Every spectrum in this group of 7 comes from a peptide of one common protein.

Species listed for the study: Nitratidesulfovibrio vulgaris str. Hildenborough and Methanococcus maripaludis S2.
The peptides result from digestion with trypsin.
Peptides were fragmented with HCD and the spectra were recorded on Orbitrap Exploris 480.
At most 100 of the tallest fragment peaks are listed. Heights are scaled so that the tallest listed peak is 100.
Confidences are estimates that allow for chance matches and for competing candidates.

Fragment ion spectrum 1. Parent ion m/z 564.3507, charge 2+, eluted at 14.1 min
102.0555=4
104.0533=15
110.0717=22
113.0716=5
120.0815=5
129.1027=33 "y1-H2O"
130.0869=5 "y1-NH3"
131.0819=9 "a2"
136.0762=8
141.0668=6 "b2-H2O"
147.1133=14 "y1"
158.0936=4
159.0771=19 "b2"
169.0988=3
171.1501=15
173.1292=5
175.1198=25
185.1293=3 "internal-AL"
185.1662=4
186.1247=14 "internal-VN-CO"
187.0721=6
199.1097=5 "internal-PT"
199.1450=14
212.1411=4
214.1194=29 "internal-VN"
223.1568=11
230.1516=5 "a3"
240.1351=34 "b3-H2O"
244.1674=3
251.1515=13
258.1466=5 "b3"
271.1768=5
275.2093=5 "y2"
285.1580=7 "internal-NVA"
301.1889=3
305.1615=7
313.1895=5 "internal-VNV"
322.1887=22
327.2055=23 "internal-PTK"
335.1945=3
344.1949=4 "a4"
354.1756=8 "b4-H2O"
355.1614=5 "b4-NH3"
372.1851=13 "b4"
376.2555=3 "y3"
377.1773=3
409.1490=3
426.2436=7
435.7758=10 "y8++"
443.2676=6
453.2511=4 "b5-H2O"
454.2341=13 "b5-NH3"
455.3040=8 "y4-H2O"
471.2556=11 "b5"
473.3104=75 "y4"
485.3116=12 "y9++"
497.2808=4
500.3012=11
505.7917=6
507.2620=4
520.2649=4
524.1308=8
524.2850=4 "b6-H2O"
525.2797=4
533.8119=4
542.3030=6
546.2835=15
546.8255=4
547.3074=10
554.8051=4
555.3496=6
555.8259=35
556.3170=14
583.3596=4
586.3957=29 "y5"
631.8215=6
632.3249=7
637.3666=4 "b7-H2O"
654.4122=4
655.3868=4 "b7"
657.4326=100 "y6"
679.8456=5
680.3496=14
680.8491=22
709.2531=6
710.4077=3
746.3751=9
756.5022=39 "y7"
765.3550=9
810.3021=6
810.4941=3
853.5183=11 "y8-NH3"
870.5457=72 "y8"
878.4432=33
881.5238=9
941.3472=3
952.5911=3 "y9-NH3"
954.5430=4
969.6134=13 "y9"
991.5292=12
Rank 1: GTVNVALPTKK, highly likely

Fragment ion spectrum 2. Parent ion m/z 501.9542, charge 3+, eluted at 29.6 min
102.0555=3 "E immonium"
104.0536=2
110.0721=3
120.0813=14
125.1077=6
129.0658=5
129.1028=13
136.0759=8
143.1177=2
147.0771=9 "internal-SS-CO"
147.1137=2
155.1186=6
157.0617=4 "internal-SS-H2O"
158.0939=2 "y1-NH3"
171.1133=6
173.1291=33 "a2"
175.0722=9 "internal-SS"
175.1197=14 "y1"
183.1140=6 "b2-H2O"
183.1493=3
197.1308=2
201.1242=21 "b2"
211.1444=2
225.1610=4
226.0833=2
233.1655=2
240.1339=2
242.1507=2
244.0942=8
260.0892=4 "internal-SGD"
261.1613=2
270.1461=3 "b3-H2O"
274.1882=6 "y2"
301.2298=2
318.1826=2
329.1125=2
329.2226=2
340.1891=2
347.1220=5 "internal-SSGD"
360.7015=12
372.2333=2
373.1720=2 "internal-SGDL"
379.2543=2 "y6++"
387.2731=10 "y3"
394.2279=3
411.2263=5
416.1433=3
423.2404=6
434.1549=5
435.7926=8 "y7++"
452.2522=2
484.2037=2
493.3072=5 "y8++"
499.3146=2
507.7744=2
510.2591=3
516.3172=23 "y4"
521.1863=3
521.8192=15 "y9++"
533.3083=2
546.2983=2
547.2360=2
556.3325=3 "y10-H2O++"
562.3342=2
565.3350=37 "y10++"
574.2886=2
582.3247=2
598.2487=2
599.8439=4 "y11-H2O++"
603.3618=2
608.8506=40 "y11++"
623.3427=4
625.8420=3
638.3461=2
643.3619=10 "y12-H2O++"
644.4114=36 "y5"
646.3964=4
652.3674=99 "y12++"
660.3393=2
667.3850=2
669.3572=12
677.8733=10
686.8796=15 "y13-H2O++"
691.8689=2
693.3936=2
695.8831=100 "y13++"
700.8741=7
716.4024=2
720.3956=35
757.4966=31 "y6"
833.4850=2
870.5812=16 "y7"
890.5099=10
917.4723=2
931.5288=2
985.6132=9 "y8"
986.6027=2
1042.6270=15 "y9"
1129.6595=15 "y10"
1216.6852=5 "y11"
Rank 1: LSSSSGDLLKEIVR, almost certain

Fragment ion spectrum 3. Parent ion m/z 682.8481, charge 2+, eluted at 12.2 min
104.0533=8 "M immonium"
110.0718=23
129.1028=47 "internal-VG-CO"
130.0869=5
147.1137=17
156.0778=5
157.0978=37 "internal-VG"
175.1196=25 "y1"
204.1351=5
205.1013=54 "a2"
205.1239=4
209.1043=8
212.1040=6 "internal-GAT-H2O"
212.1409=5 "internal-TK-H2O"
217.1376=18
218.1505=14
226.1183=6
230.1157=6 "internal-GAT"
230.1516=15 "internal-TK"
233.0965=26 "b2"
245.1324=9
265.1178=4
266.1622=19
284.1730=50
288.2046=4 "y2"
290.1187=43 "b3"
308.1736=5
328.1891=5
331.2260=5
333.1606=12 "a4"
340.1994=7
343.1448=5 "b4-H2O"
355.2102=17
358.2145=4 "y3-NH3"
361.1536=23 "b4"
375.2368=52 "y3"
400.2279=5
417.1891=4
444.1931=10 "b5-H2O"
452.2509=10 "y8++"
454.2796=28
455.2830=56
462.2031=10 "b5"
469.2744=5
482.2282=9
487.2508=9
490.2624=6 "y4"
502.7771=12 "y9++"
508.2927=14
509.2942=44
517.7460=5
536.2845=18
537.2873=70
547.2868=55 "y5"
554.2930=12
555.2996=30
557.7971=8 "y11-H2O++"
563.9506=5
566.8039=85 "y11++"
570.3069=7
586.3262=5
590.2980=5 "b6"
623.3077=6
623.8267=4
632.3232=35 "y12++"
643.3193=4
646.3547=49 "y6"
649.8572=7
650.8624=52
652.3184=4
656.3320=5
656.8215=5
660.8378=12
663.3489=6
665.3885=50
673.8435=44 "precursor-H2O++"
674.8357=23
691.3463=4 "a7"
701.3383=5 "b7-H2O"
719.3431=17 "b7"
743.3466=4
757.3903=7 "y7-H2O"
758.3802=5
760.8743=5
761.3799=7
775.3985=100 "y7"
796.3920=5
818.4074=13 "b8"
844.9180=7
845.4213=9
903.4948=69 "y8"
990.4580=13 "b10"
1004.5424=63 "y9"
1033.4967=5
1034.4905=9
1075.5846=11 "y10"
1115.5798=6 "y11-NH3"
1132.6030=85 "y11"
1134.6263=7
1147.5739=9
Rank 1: TMGATKEVGDSIR, almost certain

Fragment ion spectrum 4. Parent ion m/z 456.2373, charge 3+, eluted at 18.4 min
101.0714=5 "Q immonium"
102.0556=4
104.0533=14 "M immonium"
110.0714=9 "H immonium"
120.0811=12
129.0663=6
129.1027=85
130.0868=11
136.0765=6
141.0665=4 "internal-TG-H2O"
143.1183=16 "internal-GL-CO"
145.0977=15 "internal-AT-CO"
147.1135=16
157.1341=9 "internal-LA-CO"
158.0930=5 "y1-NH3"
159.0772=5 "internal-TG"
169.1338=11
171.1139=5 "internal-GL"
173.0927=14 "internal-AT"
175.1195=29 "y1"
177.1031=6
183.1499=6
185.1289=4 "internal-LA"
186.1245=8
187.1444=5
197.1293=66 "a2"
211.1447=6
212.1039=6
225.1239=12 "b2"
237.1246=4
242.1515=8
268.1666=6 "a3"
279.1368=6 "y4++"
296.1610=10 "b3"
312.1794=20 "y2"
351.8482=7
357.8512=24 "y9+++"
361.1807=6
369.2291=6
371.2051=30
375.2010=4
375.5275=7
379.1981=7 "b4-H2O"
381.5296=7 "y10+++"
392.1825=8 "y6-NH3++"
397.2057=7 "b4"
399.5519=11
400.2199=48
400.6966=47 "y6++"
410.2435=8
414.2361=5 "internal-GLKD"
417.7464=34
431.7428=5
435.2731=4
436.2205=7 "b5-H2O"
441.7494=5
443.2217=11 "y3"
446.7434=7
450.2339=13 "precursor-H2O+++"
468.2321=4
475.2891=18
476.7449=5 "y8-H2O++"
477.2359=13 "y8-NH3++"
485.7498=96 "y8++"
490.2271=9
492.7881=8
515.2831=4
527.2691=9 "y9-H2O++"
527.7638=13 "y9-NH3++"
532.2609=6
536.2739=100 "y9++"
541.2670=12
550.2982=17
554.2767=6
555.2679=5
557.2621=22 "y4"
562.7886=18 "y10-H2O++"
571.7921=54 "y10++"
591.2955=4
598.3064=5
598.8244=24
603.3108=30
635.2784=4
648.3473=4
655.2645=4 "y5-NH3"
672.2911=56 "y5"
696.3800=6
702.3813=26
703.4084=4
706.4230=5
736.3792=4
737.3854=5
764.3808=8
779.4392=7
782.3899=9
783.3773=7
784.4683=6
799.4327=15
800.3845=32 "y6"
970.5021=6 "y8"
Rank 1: (-17.03)-QLATGLKDNMHR, almost certain
Looks chimeric with: LPVLDGNGK (2+), giving y1 147.1135, b2 211.1447, y4 375.2010, y5 490.2271, y6 603.3108, y7 702.3813, y8 799.4327

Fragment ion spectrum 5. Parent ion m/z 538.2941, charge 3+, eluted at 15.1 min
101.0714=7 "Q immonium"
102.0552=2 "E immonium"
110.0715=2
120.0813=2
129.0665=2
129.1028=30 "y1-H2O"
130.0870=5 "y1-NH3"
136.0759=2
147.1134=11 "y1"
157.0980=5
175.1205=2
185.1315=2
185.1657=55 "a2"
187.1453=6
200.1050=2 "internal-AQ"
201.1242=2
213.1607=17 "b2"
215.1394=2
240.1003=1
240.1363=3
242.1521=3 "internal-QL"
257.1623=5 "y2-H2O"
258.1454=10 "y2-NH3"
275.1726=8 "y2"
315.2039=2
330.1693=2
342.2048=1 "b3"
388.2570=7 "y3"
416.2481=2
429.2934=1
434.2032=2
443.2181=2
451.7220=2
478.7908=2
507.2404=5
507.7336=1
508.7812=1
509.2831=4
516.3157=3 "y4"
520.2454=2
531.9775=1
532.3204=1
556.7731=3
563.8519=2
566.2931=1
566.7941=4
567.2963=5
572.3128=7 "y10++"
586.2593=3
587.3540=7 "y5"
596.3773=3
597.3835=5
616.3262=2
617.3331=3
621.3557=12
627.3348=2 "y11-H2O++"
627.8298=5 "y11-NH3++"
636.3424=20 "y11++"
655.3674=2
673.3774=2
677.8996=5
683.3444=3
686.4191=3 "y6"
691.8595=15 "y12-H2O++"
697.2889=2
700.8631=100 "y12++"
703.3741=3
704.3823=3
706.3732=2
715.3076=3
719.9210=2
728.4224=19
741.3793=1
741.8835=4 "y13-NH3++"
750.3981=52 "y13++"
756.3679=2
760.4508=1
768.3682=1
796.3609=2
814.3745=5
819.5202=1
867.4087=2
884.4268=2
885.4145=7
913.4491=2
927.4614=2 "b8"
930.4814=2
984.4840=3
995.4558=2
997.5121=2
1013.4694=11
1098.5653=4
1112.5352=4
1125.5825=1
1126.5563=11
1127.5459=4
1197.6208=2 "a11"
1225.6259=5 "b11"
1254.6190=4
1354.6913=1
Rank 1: IVEQGRDEVAQLQK, almost certain

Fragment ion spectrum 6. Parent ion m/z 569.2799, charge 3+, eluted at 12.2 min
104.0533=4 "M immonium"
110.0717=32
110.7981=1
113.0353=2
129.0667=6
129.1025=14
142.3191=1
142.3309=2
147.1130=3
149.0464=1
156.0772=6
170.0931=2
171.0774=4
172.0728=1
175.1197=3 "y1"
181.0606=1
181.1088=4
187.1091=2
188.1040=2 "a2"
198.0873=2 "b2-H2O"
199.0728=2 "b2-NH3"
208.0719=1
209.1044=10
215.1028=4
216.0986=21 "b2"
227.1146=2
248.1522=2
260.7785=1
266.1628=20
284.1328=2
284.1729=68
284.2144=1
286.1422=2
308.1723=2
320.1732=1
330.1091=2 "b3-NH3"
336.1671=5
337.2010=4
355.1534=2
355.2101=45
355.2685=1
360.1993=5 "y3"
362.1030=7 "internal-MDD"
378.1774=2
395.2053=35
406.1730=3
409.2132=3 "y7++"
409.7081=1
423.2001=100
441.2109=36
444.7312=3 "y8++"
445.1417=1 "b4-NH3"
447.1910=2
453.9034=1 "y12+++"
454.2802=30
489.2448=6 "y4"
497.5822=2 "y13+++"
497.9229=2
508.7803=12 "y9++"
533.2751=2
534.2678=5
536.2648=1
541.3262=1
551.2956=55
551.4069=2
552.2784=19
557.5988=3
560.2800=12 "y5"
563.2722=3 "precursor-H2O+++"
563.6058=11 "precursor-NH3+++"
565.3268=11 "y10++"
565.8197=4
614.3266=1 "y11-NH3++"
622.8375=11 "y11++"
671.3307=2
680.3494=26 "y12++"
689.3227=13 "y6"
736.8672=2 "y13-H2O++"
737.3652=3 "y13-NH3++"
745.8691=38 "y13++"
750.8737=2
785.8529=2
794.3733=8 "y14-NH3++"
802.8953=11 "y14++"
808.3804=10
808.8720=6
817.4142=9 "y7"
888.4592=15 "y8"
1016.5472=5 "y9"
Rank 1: TNMDDIKAKEAEANR, almost certain

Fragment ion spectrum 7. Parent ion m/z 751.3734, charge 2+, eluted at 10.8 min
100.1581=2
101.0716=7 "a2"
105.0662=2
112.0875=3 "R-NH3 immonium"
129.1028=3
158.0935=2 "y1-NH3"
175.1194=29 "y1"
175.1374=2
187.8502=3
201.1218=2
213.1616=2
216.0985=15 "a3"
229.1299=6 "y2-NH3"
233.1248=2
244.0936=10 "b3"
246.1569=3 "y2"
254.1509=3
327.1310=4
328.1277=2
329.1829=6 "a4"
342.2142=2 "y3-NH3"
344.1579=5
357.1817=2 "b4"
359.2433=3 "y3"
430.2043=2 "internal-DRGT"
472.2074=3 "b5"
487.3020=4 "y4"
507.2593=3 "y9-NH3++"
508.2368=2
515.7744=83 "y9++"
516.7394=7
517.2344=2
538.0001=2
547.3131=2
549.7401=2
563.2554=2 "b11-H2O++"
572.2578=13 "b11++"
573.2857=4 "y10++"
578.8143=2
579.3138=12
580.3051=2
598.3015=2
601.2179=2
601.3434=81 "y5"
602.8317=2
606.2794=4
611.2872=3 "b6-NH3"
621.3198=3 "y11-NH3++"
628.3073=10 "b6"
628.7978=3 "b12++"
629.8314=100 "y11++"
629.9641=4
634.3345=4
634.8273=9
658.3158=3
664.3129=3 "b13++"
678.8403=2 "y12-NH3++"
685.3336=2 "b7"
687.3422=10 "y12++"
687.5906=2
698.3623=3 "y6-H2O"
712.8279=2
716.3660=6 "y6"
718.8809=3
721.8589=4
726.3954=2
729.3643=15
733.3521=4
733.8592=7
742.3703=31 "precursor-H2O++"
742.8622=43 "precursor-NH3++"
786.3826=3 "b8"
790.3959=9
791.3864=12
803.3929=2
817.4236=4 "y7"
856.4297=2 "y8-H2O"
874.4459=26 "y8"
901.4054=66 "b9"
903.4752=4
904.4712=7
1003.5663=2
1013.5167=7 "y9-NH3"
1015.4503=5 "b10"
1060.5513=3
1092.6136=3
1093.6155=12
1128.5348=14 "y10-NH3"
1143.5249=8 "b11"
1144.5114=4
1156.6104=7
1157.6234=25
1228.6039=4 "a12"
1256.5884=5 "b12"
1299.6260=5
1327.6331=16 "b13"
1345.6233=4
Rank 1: AGDIDRGTDNQLAR, almost certain

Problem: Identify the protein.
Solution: Methyl-accepting chemotaxis protein, putative (DVU_3035, Q726S1, Nitratidesulfovibrio vulgaris).

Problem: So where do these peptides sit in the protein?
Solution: GTVNVALPTKK (53-63), IVEQGRDEVAQLQK (201-214), TNMDDIKAKEAEANR (225-239), AGDIDRGTDNQLAR (291-304), QLATGLKDNMHR (359-370), TMGATKEVGDSIR (427-439), LSSSSGDLLKEIVR (465-478).

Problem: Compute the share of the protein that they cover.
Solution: Of the 550 residues in the protein, the peptides cover 93, or 17%.